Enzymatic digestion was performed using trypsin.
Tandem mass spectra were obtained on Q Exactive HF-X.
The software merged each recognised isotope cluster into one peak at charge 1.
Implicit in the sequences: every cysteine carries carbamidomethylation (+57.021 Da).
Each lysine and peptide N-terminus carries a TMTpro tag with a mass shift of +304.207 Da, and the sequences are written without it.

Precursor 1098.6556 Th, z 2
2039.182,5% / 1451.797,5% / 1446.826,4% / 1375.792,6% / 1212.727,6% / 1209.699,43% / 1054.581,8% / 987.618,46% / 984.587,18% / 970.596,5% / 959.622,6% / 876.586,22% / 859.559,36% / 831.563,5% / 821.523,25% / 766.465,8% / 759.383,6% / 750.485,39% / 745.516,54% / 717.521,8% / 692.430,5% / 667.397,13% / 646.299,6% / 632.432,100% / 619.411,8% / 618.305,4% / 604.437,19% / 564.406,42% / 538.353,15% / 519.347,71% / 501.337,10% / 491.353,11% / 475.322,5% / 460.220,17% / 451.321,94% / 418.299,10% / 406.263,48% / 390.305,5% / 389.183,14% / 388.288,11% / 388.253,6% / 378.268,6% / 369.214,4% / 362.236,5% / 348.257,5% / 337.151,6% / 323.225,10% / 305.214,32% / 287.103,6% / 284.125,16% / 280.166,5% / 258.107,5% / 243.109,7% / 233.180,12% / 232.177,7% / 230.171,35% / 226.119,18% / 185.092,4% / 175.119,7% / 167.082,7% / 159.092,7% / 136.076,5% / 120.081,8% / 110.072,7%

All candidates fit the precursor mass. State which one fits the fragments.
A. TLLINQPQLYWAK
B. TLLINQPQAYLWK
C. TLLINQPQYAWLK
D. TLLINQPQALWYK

Answer: C

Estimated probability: 0.99
Annotated peaks:
136.08 → imm. Y
159.09 → imm. W
226.12 → int QP
243.11 → int NQ
305.21 → tag ion
378.27 → a1
389.18 → int PQY
406.26 → b1
451.32 → y1
460.22 → int PQYA
491.35 → a2
501.34 → b2-H2O
519.35 → b2
564.41 → y2
604.44 → a3
632.43 → b3
646.30 → int PQYAW
717.52 → a4
745.52 → b4
750.49 → y3
759.38 → int PQYAWL
821.52 → y4
831.56 → a5
859.56 → b5
959.62 → a6
970.60 → b6-NH3
984.59 → y5
987.62 → b6
1209.70 → y7
1212.73 → b8
1375.79 → b9
1446.83 → b10
1451.80 → y9